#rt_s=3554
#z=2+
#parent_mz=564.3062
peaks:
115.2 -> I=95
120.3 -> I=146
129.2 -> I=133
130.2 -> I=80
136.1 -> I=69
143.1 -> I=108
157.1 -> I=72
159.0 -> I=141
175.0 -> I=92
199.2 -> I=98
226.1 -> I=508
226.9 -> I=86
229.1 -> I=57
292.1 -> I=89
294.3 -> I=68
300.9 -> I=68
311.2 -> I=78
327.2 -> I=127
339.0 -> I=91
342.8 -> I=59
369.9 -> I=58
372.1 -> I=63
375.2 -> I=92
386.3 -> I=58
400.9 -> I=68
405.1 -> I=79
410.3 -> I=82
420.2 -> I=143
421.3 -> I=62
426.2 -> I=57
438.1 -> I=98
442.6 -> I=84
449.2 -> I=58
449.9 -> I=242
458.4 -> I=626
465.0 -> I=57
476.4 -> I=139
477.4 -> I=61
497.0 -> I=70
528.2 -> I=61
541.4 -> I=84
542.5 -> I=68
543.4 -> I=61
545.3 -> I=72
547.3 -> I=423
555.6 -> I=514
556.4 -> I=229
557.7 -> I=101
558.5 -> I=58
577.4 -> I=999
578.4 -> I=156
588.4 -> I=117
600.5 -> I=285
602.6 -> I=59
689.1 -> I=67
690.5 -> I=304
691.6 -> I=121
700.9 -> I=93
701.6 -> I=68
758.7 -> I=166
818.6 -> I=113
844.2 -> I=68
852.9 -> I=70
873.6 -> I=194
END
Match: [-17.0265]-QTPQITTSLR
Assignment confidence: almost certain, 99%
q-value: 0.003
Measured neutral mass: 1126.598 Da
Order not fixed by the main ion series: Q1-P3, S8-L9
What each peak is:
y1-H2O: 157.1
y1: 175.0
b3-H2O: 292.1
y3: 375.2
a4: 410.3
b4-H2O: 420.2
y8++ or y4-H2O: 458.4
y4: 476.4
y4 M+1: 477.4
prec-H2O++: 555.6
y5: 577.4
y5 M+1: 578.4
y6: 690.5
y6 M+1: 691.6
y7: 818.6

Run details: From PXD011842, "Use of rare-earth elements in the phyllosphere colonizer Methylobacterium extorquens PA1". The sample was taken from Methylorubrum extorquens PA1. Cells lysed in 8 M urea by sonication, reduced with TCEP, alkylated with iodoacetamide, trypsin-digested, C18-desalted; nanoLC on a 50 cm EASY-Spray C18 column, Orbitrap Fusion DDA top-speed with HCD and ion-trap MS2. The sample: strain: PA1; material: bacterial cells; setting: in planta (Arabidopsis thaliana phyllosphere). Proteolytic enzyme: trypsin. Peptides were fragmented with HCD and the spectra were recorded on Orbitrap Fusion. The fragment scans are low resolution (about ±0.5 m/z).